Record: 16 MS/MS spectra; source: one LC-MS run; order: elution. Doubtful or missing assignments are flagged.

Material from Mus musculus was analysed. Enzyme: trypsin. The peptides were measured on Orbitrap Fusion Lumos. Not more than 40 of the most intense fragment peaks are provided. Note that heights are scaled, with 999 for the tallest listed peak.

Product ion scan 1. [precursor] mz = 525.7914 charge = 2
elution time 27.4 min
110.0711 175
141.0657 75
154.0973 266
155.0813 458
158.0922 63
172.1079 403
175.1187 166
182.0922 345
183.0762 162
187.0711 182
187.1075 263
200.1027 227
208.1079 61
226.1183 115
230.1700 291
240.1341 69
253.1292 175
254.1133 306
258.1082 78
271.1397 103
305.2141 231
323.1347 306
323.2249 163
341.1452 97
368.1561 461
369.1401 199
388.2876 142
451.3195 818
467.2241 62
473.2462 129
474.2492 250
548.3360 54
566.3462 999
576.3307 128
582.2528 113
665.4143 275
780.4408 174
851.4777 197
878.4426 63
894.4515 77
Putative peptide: QAADVDK(tmtpro) [99%]
Modified residues: a TMTpro tag on K7
Intensity explained: 62%
Protein match: Flavin reductase (NADPH) (Blvrb, Q923D2)
What each peak is: 172.1079 is a2, 182.0922 is b2-H2O, 183.0762 is b2-NH3, 187.0711 is int. AD, 200.1027 is b2, 253.1292 is b3-H2O, 254.1133 is b3-NH3, 258.1082 is int. AAD, 271.1397 is b3, 305.2141 is whole tag, 368.1561 is b4-H2O, 369.1401 is b4-NH3, 451.3195 is y1, 467.2241 is b5-H2O, 548.3360 is y2-H2O, 566.3462 is y2, 582.2528 is b6-H2O, 665.4143 is y3, 780.4408 is y4, 851.4777 is y5

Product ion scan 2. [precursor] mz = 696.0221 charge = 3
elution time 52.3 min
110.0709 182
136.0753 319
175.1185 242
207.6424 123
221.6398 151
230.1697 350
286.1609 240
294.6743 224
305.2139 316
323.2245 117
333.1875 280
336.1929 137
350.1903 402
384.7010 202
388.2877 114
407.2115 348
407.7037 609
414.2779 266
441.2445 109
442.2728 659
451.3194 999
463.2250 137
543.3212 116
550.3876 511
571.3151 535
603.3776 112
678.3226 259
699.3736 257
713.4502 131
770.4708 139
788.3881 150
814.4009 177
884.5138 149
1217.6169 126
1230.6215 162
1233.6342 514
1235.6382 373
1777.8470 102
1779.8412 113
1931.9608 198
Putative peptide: (tmtpro)-HEQN(deam)IDC(cam)GGGYVK(tmtpro) [99%]
Modified residues: a TMTpro tag on the N-terminus, deamidation on N4, carbamidomethylation on C7 and a TMTpro tag on K13
Intensity explained: 58%
Protein match: Calreticulin (Calr, P14211)
What each peak is: 110.0709 is H immonium, 136.0753 is Y immonium, 221.6398 is b1²⁺, 286.1609 is b2²⁺, 305.2139 is whole tag, 350.1903 is b3²⁺, 407.7037 is b4²⁺, 414.2779 is a1, 442.2728 is b1, 451.3194 is y1, 543.3212 is a2, 550.3876 is y2, 571.3151 is b2, 699.3736 is b3, 713.4502 is y3, 770.4708 is y4, 814.4009 is b4, 884.5138 is y6

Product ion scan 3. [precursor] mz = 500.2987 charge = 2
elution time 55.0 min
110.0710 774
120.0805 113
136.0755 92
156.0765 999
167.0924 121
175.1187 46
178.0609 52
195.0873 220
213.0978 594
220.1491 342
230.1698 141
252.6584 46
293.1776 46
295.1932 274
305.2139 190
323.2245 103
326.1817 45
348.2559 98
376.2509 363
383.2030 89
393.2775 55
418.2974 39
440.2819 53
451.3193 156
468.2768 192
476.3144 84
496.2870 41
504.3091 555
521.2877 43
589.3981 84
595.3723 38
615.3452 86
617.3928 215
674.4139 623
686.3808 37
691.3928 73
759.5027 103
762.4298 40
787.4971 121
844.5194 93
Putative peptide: (tmtpro)-AQLGLGH [99%]
Modified residues: a TMTpro tag on the N-terminus
Intensity explained: 71%
Protein match: Nucleolar protein 56 (Nop56, Q9D6Z1)
What each peak is: 110.0710 is H immonium, 156.0765 is y1, 195.0873 is y2-H2O, 213.0978 is y2, 305.2139 is whole tag, 326.1817 is y3, 348.2559 is a1, 376.2509 is b1, 383.2030 is y4, 476.3144 is a2, 496.2870 is y5, 504.3091 is b2, 589.3981 is a3, 617.3928 is b3, 674.4139 is b4, 759.5027 is a5, 787.4971 is b5, 844.5194 is b6

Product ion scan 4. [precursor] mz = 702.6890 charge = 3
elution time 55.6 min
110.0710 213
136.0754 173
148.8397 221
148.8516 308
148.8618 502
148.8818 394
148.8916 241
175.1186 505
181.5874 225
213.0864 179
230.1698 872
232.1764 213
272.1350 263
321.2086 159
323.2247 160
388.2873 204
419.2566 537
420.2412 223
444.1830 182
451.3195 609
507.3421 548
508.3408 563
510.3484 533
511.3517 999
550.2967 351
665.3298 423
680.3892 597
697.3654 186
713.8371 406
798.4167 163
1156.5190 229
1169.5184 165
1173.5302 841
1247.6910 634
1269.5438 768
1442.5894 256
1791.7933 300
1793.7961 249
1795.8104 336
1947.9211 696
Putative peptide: (tmtpro)-NMFTNQDRN(deam)GDGK(tmtpro) [85%]
Modified residues: a TMTpro tag on the N-terminus, deamidation on N9 and a TMTpro tag on K13
Intensity explained: 23%
Protein match: Peptidyl-prolyl cis-trans isomerase FKBP9 (Fkbp9, Q9Z247)
What each peak is: 419.2566 is b1, 444.1830 is int. DRN(deam)G, 451.3195 is y1, 508.3408 is y2, 550.2967 is b2, 680.3892 is y4, 697.3654 is b3, 713.8371 is b9²⁺, 798.4167 is b4

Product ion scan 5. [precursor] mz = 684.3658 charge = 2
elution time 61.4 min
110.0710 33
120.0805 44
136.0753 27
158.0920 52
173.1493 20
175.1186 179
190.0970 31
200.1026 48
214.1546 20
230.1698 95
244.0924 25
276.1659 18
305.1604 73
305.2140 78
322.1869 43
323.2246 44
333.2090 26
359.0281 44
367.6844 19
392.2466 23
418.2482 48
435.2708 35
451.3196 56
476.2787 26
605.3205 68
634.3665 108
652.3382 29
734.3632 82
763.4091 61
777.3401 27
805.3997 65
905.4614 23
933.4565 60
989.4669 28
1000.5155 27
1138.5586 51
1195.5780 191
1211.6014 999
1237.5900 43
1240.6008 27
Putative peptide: (tmtpro)-GNEEAQIFR [99%]
Modified residues: a TMTpro tag on the N-terminus
Intensity explained: 36%
Protein match: 116 kDa U5 small nuclear ribonucleoprotein component (Eftud2, O08810)
What each peak is: 120.0805 is F immonium, 158.0920 is y1-NH3, 175.1186 is y1, 305.1604 is y2-NH3, 305.2140 is whole tag, 322.1869 is y2, 418.2482 is y3-NH3, 435.2708 is y3, 476.2787 is b2, 605.3205 is b3, 634.3665 is y5, 734.3632 is b4, 763.4091 is y6, 805.3997 is b5, 905.4614 is a6, 933.4565 is b6, 989.4669 is y8-NH3

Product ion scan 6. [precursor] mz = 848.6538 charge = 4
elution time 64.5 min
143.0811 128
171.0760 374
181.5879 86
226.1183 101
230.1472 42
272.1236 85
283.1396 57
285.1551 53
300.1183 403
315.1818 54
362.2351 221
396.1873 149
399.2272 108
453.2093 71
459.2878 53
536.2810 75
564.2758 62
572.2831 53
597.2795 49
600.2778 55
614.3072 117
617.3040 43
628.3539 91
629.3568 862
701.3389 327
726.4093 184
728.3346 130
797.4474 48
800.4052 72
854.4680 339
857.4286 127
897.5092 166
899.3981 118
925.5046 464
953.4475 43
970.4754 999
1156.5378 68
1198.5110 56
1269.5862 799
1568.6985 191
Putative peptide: (tmtpro)-GPP(ox)GPAGAP(ox)GPQGFQGNP(ox)GEP(ox)GEP(ox)GVSGPMGPR [70%]
What each peak is: 143.0811 is int. P(ox)G-CO, 171.0760 is int. P(ox)G, 226.1183 is int. PQ, 283.1396 is int. GPQ, 300.1183 is int. P(ox)GE, 362.2351 is b1, 396.1873 is int. P(ox)GPQ, 453.2093 is int. P(ox)GPQG, 459.2878 is b2, 597.2795 is y6-NH3, 600.2778 is int. P(ox)GPQGF, 614.3072 is y6, 629.3568 is b4, 701.3389 is y7, 726.4093 is b5, 728.3346 is y15²⁺, 797.4474 is b6, 800.4052 is y8, 854.4680 is b7, 857.4286 is y9, 897.5092 is a8, 925.5046 is b8, 953.4475 is y10-NH3, 970.4754 is y10, 1156.5378 is y12, 1269.5862 is y13, 1568.6985 is y16

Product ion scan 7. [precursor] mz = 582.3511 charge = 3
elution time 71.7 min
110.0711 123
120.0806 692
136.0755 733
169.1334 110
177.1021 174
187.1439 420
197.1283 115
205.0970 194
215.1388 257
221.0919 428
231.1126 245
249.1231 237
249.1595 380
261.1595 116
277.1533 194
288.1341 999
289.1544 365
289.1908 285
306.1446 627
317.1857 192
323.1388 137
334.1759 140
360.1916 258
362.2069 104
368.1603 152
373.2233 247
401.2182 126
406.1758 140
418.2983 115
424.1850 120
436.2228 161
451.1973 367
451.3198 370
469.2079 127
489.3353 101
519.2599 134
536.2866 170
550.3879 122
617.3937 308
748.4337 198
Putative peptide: (tmtpro)-IAQMVPNHVK(tmtpro) [85%]
Modified residues: a TMTpro tag on the N-terminus and a TMTpro tag on K10
Intensity explained: 13%
Protein match: Epoxide hydrolase 1 (Ephx1, Q9D379)
What each peak is: 110.0711 is H immonium, 418.2983 is b1, 451.3198 is y1, 489.3353 is b2, 550.3879 is y2, 617.3937 is b3, 748.4337 is b4

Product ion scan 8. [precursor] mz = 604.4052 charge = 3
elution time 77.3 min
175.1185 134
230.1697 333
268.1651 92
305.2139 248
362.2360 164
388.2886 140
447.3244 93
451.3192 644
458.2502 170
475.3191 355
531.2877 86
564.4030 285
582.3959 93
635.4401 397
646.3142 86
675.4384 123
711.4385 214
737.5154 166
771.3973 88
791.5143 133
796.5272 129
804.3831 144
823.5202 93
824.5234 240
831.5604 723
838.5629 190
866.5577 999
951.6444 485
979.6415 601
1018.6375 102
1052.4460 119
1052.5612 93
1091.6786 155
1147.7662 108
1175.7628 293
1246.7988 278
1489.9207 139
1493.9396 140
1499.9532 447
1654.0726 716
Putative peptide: (tmtpro)-K(tmtpro)EIPVAIK(tmtpro) selected as M+1 [99%]
Modified residues: a TMTpro tag on the N-terminus, a TMTpro tag on K1 and a TMTpro tag on K8
Intensity explained: 54%
Protein match: Ephrin type-A receptor 2 (Epha2, Q03145)
What each peak is: 268.1651 is int. PVA, 305.2139 is whole tag, 451.3192 is y1, 564.4030 is y2, 635.4401 is y3, 737.5154 is b1, 831.5604 is y5, 838.5629 is a2, 866.5577 is b2, 951.6444 is a3, 979.6415 is b3, 1147.7662 is a5, 1175.7628 is b5, 1246.7988 is b6

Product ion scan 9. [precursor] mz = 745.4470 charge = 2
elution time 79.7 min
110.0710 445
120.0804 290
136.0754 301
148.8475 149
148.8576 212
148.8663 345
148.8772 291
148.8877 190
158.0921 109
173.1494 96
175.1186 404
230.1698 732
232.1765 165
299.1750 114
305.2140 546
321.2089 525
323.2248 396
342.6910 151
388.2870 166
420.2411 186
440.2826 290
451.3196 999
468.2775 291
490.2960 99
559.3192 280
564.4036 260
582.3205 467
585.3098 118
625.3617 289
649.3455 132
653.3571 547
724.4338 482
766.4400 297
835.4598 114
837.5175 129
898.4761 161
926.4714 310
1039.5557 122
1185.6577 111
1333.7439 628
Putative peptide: (tmtpro)-YNALC(cam)IK(tmtpro) [90%]
Modified residues: a TMTpro tag on the N-terminus, carbamidomethylation on C5 and a TMTpro tag on K7
Intensity explained: 46%
Protein match: Sushi domain containing 5 (Susd5, G3UW60)
What each peak is: 136.0754 is Y immonium, 305.2140 is whole tag, 440.2826 is a1, 451.3196 is y1, 468.2775 is b1, 564.4036 is y2, 582.3205 is b2, 625.3617 is a3, 653.3571 is b3, 724.4338 is y3, 766.4400 is b4, 837.5175 is y4, 898.4761 is a5, 926.4714 is b5, 1039.5557 is b6

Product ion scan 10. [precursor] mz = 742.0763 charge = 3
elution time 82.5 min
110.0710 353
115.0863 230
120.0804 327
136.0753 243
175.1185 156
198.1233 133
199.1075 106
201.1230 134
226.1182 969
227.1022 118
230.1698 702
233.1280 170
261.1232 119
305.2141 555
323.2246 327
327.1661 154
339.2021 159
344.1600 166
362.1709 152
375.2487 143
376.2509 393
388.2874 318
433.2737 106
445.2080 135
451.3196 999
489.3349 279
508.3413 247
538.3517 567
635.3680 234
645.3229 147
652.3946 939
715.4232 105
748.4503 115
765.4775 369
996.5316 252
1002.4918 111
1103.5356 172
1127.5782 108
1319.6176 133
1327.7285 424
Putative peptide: LSGSNPYTTVTPQIINSK(tmtpro) [90%]
Modified residues: a TMTpro tag on K18
Intensity explained: 44%
Protein match: Alpha-actinin-4 (Actn4, P57780)
What each peak is: 136.0753 is Y immonium, 201.1230 is b2, 305.2141 is whole tag, 327.1661 is b4-H2O, 339.2021 is int. PQI, 344.1600 is int. PYT-H2O, 362.1709 is int. PYT, 451.3196 is y1, 538.3517 is y2, 635.3680 is y3-NH3, 652.3946 is y3, 748.4503 is y4-NH3, 765.4775 is y4, 1002.4918 is b10-H2O, 1103.5356 is b11-H2O

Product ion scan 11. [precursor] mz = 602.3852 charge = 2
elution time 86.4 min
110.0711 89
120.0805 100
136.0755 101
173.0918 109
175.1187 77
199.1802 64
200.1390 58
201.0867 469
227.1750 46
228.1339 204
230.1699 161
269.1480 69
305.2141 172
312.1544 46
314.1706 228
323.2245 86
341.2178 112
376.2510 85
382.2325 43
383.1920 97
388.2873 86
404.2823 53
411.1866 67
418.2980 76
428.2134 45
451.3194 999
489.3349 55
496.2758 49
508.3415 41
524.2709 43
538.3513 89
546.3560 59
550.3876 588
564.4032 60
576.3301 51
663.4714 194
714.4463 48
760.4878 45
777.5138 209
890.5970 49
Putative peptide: AEILNLVK(tmtpro) [99%]
Modified residues: a TMTpro tag on K8
Intensity explained: 67%
Protein match: Collagen alpha-3(VI) chain (Col6a3, E9PWQ3)
What each peak is: 173.0918 is a2, 199.1802 is int. IL-CO, 200.1390 is int. LN-CO, 201.0867 is b2, 227.1750 is int. IL, 228.1339 is int. LN, 305.2141 is whole tag, 314.1706 is b3, 341.2178 is int. ILN, 451.3194 is y1, 524.2709 is b5-NH3, 550.3876 is y2, 663.4714 is y3, 760.4878 is y4-NH3, 777.5138 is y4, 890.5970 is y5

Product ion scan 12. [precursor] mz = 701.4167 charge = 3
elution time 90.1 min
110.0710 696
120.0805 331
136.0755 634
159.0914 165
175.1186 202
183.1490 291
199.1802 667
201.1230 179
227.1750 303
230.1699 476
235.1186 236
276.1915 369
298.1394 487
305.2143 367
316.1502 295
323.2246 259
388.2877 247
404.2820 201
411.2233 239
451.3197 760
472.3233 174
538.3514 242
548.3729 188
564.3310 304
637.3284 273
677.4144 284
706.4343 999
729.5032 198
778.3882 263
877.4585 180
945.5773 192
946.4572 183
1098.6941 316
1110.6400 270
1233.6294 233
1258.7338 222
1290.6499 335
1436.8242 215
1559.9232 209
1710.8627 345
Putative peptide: IIDSLFNTVTDK(tmtpro)K(tmtpro) [55%]
What each peak is: 120.0805 is F immonium, 199.1802 is a2, 227.1750 is b2, 305.2143 is whole tag, 411.2233 is b4-H2O, 451.3197 is y1

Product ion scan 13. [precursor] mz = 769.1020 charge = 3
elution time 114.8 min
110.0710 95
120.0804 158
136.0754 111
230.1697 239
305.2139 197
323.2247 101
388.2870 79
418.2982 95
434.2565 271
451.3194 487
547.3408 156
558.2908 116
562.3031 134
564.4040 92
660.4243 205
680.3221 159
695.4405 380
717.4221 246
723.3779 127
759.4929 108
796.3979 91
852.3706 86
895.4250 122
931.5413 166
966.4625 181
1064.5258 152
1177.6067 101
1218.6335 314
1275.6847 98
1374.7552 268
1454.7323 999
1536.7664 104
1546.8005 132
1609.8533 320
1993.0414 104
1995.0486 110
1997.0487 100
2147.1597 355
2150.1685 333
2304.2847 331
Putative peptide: (tmtpro)-EILVGDVGATITDPFK(tmtpro) + a sodium ion in place of a proton (+21.982 Da) (site open) [90%]
Protein match: Destrin (Dstn, Q9R0P5)
What each peak is: 120.0804 is F immonium, 305.2139 is whole tag, 434.2565 is b1, 451.3194 is y1, 547.3408 is b2, 660.4243 is b3, 695.4405 is y3, 759.4929 is b4, 931.5413 is b6, 1275.6847 is y9, 1374.7552 is y10, 1546.8005 is y12

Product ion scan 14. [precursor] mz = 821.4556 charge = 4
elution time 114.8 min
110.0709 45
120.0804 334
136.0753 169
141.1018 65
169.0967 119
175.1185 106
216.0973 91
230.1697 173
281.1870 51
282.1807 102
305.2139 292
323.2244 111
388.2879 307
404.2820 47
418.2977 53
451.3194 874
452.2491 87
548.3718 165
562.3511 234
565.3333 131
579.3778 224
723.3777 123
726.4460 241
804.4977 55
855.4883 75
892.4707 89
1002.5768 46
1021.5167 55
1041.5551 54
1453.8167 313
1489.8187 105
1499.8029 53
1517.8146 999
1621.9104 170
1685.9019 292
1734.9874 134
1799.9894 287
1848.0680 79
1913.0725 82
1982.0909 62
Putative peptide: (tmtpro)-M(ox)IFEDEK(tmtpro)PALLSQIDAEFQK(tmtpro) selected as M+2 [90%]
Modified residues: a TMTpro tag on the N-terminus, oxidation on M1, a TMTpro tag on K7 and a TMTpro tag on K20
Intensity explained: 74%
Protein match: Cytoskeleton-associated protein 5 (Ckap5, A2AGT5)
What each peak is: 120.0804 is F immonium, 141.1018 is int. PA-CO, 169.0967 is int. PA, 216.0973 is int. SQ, 282.1807 is int. PAL, 305.2139 is whole tag, 451.3194 is y1, 452.2491 is b1, 562.3511 is y2-NH3, 565.3333 is b2, 579.3778 is y2, 726.4460 is y3, 855.4883 is y4, 892.4707 is b5-CH4SO, 1021.5167 is b6-CH4SO, 1041.5551 is y6, 1453.8167 is b7-CH4SO, 1489.8187 is a7, 1499.8029 is b7-H2O, 1517.8146 is b7, 1621.9104 is b9-CH4SO, 1685.9019 is b9, 1734.9874 is b10-CH4SO, 1848.0680 is b11-CH4SO, 1982.0909 is b12-NH3

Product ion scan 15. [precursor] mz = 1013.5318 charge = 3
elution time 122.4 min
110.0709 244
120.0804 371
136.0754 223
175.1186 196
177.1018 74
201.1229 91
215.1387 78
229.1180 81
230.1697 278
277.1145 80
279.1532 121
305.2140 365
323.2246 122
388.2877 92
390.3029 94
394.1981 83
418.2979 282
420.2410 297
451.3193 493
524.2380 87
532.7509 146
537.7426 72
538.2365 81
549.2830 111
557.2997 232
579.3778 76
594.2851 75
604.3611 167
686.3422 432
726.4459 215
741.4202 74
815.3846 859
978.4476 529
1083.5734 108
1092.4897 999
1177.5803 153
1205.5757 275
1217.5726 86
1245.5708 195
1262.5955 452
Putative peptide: (tmtpro)-DHEEYNIGVLDIYGFEIFQK(tmtpro) selected as M+1 [99%]
Modified residues: a TMTpro tag on the N-terminus and a TMTpro tag on K20
Intensity explained: 76%
Protein match: Unconventional myosin-Ie (Myo1e, E9Q634)
What each peak is: 110.0709 is H immonium, 120.0804 is F immonium, 136.0754 is Y immonium, 201.1229 is int. LD-CO, 229.1180 is int. LD, 279.1532 is b2²⁺, 305.2140 is whole tag, 420.2410 is b1, 451.3193 is y1, 537.7426 is b6-H2O²⁺, 538.2365 is b6-NH3²⁺, 557.2997 is b2, 579.3778 is y2, 594.2851 is b7-H2O²⁺, 686.3422 is b3, 726.4459 is y3, 815.3846 is b4, 978.4476 is b5, 1092.4897 is b6, 1177.5803 is a7, 1205.5757 is b7, 1245.5708 is b8-NH3, 1262.5955 is b8

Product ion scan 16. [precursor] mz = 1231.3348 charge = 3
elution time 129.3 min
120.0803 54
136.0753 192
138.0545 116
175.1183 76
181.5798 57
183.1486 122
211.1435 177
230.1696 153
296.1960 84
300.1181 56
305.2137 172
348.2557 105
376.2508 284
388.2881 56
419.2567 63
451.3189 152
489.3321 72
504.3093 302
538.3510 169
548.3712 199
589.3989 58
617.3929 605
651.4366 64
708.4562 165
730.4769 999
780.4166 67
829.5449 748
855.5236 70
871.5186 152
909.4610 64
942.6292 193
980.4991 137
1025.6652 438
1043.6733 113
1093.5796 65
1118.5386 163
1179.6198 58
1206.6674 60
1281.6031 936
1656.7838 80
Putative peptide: (tmtpro)-AQILVLTYPLIGNYGIPSDEEDEFGLSK(tmtpro) selected as M+2 [90%]
Modified residues: a TMTpro tag on the N-terminus and a TMTpro tag on K28
Intensity explained: 68%
Protein match: Multifunctional protein CAD (Cad, B2RQC6)
What each peak is: 120.0803 is F immonium, 136.0753 is Y immonium, 183.1486 is int. PL-CO, 211.1435 is int. PL, 300.1181 is int. PSD, 305.2137 is whole tag, 348.2557 is a1, 376.2508 is b1, 419.2567 is y5-H2O²⁺, 451.3189 is y1, 504.3093 is b2, 538.3510 is y2, 589.3989 is a3, 617.3929 is b3, 651.4366 is y3, 708.4562 is y4, 730.4769 is b4, 829.5449 is b5, 855.5236 is y5, 942.6292 is b6, 1025.6652 is b7-H2O, 1043.6733 is b7, 1656.7838 is y12